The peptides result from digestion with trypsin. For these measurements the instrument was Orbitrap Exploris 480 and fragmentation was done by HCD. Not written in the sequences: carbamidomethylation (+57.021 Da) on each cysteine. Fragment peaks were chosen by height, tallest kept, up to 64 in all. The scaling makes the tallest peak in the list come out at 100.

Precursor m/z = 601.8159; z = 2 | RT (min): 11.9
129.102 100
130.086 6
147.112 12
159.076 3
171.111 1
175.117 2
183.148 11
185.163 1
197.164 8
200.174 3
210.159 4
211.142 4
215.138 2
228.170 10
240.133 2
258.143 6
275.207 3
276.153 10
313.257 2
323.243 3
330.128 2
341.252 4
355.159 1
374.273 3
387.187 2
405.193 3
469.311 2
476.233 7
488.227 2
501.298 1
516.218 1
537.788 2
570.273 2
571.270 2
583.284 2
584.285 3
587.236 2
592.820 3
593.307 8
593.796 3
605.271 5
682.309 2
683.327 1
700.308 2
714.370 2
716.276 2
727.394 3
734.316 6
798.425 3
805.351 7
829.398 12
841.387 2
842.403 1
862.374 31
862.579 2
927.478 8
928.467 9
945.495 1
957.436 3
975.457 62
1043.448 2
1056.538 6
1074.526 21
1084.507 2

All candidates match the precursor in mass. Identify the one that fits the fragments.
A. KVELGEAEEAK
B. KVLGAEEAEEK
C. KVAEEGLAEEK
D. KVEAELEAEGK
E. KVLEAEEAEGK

Option: B; peptide: KVLGAEEAEEK. The counts of b and y ions that match are 8 for A, 17 for B, 12 for C, 6 for D and 8 for E.

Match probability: 99%
Matched peaks:
129.102 y1-H2O
130.086 y1-NH3
147.112 y1
171.111 int(LG)
200.174 a2
210.159 b2-H2O
211.142 b2-NH3
228.170 b2
258.143 y2-H2O
276.153 y2
313.257 a3
323.243 b3-H2O
330.128 int(AEE)
341.252 b3
387.187 y3-H2O
405.193 y3
469.311 b5
476.233 y4
488.227 y9++
593.307 prec-NH3++
605.271 y5
727.394 b7
734.316 y6
798.425 b8
805.351 y7
862.374 y8
927.478 b9
957.436 y9-H2O
975.457 y9
1074.526 y10